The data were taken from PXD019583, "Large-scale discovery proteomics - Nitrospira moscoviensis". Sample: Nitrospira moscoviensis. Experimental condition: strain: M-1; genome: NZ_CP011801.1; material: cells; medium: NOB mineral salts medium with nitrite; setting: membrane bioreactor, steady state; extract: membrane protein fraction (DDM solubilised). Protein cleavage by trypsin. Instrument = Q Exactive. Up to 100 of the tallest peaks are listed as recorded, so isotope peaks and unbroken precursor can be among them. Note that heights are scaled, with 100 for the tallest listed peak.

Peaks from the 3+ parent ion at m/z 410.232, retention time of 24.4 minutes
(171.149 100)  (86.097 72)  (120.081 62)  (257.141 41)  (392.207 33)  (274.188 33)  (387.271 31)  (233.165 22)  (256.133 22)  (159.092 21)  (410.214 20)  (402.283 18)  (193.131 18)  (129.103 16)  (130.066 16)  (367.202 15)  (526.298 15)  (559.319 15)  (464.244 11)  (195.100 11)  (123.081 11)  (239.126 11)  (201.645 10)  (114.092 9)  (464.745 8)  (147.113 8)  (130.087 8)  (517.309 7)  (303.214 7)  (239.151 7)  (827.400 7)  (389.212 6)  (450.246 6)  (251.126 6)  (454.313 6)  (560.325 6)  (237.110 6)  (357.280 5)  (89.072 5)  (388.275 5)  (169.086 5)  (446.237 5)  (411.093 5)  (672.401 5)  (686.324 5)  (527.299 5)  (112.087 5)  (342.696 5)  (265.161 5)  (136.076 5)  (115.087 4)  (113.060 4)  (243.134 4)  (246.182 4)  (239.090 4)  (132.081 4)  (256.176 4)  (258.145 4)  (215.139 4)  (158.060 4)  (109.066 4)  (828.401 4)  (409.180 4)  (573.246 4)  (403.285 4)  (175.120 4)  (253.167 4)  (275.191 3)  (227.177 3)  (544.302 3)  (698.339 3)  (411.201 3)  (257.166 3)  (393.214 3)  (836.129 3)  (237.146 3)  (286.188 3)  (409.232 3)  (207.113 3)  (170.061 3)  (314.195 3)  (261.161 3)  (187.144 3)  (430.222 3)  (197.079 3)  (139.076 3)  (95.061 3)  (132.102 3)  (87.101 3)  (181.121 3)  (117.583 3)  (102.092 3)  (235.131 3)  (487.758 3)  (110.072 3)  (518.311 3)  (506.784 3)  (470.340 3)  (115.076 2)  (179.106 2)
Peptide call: (fo)-LLRDWDVRK
Estimated confidence: 80%
Also possible: none of these, probability 20%
Precursor neutral mass: 1227.674 Da
Matched peaks: 86.097 immonium L/I | 87.101 immonium L/I 13C | 112.087 immonium R-NH3 | 114.092 a1 | 129.103 y1-H2O | 130.087 y1-NH3 | 147.113 y1 | 159.092 immonium W | 193.131 y3-NH3++ | 201.645 y3++ | 227.177 a2 | 286.188 y2-NH3 | 303.214 y2 | 402.283 y3 | 403.285 y3 13C | 487.758 y7++ | 517.309 y4 | 518.311 y4 13C | 526.298 b4 | 527.299 b4 13C | 544.302 y8++ | 827.400 b6 | 828.401 b6 13C